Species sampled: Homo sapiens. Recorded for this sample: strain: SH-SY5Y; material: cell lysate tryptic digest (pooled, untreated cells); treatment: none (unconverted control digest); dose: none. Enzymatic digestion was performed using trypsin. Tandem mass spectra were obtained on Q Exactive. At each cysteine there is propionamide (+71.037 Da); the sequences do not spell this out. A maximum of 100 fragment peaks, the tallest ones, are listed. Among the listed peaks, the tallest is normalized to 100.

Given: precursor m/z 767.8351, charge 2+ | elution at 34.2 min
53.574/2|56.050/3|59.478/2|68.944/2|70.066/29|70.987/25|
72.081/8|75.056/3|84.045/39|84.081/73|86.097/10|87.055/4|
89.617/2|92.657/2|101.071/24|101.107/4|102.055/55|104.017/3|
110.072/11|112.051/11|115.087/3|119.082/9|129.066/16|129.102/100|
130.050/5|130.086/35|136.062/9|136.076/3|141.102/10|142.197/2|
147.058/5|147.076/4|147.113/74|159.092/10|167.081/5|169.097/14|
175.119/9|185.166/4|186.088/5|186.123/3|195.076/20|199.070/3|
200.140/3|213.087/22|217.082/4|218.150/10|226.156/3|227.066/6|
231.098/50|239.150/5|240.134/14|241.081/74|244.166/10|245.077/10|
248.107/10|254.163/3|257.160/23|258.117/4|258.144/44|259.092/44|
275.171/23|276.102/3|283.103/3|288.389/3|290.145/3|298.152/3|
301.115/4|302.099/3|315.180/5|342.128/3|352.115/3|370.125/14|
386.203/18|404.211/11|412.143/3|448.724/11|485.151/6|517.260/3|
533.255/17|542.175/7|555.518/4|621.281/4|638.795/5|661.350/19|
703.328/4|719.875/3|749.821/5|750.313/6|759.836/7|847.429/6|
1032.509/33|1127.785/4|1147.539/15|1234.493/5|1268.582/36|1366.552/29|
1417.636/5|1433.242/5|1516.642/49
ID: EEEDGQWKEEQK
Probability correct: 99%
Mods: none
Molecular formula: C64H95N17O27
Theoretical neutral mass: 1533.6583 Da
Precursor error: -1.7 ppm
Share of listed intensity explained: 62%
Backbone bonds with an ion: 9 of 11
From protein: Protein SEC13 homolog (SEC13, P55735)
Residues: 196-207
Species: Homo sapiens
Measured neutral mass: 1533.656 Da
Assignments:
* 84.045 = imm E-H2O
* 84.081 = imm K-NH3
* 101.071 = imm Q
* 101.107 = imm K
* 102.055 = a1
* 129.102 = y1-H2O
* 130.086 = y1-NH3
* 147.113 = y1
* 159.092 = imm W
* 186.088 = internal GQ
* 217.082 = internal ED-CO
* 227.066 = internal ED-H2O
* 231.098 = a2
* 241.081 = b2-H2O
* 245.077 = internal ED
* 257.160 = y2-H2O
* 258.144 = y2-NH3
* 259.092 = b2
* 275.171 = y2
* 301.115 = internal DGQ
* 302.099 = internal EDG
* 315.180 = internal WK
* 370.125 = b3-H2O
* 386.203 = y3-H2O
* 404.211 = y3
* 485.151 = b4-H2O
* 533.255 = y4
* 542.175 = b5-H2O
* 638.795 = y10++
* 661.350 = y5
* 847.429 = y6
* 1032.509 = y8
* 1147.539 = y9